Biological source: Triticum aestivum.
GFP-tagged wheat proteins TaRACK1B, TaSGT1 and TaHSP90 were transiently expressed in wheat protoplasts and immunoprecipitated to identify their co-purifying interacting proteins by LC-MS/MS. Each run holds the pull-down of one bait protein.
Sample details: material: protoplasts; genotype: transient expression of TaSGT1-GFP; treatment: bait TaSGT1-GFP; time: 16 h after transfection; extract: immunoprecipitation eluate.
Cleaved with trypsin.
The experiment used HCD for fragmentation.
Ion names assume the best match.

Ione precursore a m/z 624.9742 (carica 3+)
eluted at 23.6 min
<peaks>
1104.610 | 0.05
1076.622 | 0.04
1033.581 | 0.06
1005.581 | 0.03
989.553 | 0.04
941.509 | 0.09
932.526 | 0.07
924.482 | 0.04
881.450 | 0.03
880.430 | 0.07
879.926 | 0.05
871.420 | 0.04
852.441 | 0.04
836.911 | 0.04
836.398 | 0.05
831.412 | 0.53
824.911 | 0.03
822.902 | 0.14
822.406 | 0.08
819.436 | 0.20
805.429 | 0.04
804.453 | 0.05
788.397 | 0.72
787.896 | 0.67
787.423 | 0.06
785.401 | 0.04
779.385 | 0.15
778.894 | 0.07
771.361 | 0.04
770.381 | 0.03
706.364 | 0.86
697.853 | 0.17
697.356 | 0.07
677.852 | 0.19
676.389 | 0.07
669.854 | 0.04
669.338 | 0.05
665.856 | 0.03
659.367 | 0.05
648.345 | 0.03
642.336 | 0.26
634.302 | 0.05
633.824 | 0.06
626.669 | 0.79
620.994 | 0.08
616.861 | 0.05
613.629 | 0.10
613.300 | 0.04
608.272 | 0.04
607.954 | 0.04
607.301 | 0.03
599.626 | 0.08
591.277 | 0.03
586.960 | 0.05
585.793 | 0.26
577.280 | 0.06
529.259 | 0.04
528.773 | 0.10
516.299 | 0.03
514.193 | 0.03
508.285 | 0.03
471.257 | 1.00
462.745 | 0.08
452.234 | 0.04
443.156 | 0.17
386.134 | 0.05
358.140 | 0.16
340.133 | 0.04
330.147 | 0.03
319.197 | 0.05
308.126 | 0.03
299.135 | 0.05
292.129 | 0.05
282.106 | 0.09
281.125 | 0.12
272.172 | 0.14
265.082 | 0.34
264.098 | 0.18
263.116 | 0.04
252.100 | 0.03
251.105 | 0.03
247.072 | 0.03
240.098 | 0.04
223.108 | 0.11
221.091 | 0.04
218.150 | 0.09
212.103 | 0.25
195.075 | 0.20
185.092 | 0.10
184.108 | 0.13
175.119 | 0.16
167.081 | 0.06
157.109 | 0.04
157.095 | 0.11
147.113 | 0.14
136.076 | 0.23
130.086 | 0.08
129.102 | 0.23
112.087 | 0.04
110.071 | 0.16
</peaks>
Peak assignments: y1 +R (175.119), y2 +P (272.172), y5 +FTR (676.389), y6 +Q (804.453), y7 +H (941.509), y7(2+) (471.257), y8(2+) +D (528.773), y9(2+) +N (585.793), y10(2+) +L (642.336), y11(2+) +A (677.852), y12(2+) +G (706.364), y13(2+) +Y (787.896), y14(2+) +S (831.412), y15(3+) +P (586.960), b2 +NP (212.103), b3 +S (299.135), y1-H2O (157.109), y5-NH3 (659.367), y6-NH3 (787.423), y7-NH3 (924.482), y7-NH3(2+) (462.745), y9-NH3(2+) (577.280), y10-NH3(2+) (633.824), y11-NH3(2+) (669.338), y12-H2O(2+) (697.356), y12-NH3(2+) (697.853), y13-H2O(2+) (778.894), y13-NH3(2+) (779.385), y14-H2O(2+) (822.406), y14-NH3(2+) (822.902), y15-NH3(2+) (871.420), b2-NH3 (195.075), b3-H2O (281.125), b3-NH3 (282.106), a2 (184.108), int(PS-H2O) (167.081), int(PS) (185.092), int(YG) (221.091), int(SY-CO) (223.108), int(SY) (251.105), int(YGA) (292.129), int(SYG) (308.126), imm. H (110.071), imm. R-NH3 (112.087), imm. Y (136.076), y13(2+) isotope (788.397)
ID: NPSYGALNDHQFTRPR
Certainty: confident, 99%
Mods: none
Molecular formula: C81H121N27O25
Monoisotopic mass: 1871.9027 Da
Mass error: -1.0 ppm
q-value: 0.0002